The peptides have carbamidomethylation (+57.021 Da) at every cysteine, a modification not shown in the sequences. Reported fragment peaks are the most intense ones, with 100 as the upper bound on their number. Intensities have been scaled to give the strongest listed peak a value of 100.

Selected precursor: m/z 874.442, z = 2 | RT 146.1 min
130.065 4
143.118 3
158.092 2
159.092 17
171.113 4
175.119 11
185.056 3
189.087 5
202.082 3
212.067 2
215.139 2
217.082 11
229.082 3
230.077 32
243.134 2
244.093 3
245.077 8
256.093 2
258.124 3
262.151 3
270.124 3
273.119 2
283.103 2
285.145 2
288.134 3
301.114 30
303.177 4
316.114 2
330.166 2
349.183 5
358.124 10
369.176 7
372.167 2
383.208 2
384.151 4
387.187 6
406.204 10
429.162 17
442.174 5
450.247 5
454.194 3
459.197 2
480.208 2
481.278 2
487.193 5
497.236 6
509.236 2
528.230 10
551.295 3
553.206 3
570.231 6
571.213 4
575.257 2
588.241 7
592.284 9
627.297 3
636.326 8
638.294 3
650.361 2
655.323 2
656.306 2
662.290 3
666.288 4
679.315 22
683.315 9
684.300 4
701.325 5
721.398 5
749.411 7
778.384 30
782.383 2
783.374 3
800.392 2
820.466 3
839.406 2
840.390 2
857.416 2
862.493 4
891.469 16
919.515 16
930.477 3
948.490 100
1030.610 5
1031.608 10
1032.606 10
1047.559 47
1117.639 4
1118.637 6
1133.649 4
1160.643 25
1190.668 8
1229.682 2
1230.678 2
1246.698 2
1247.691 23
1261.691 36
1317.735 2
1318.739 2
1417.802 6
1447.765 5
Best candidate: DNAWTLVGIVSWGSSR (confidence 99%)
Modified residues: none; Elemental formula: C78H118N22O24; Calculated mass: 1746.8689 Da; Share of listed intensity explained: 63%; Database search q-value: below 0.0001; Precursor neutral mass: 1746.869 Da; Order taken from the database: D1-N2
Peak annotations: 143.118 = int(GI-CO); 158.092 = y1-NH3; 159.092 = immonium W; 171.113 = int(GI); 175.119 = y1; 202.082 = a2; 212.067 = b2-H2O; 215.139 = int(TL); 230.077 = b2; 258.124 = int(AW); 262.151 = y2; 270.124 = int(WT-H2O); 273.119 = a3; 283.103 = b3-H2O; 288.134 = int(WT); 301.114 = b3; 349.183 = y3; 372.167 = int(NAW); 406.204 = y4; 459.197 = a4; 487.193 = b4; 570.231 = b5-H2O; 571.213 = b5-NH3; 575.257 = y5-NH3; 588.241 = b5; 592.284 = y5; 662.290 = y6-NH3; 679.315 = y6; 683.315 = b6-H2O; 684.300 = b6-NH3; 701.325 = b6; 778.384 = y7; 782.383 = b7-H2O; 783.374 = b7-NH3; 800.392 = b7; 839.406 = b8-H2O; 840.390 = b8-NH3; 857.416 = b8; 891.469 = y8; 930.477 = y9-H2O; 948.490 = y9; 1047.559 = y10; 1160.643 = y11; 1261.691 = y12; 1447.765 = y13
Probable second peptide in the scan: SEIGLGGTLGLLWFQR/2 at m/z 873.98, with 217.082 = b2; 303.177 = y2; 330.166 = b3; 387.187 = b4; 450.247 = y3; 636.326 = y4; 749.411 = y5; 862.493 = y6; 919.515 = y7; 1032.606 = y8; 1133.649 = y9; 1190.668 = y10; 1247.691 = y11; 1417.802 = y13

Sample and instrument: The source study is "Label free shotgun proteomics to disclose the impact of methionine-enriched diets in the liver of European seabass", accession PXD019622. Material from Dicentrarchus labrax was analysed. Conditions of this sample: material: liver; time: 85 days of feeding. The protein sample was treated with trypsin for digestion. What were the spectra measured on? Q Exactive.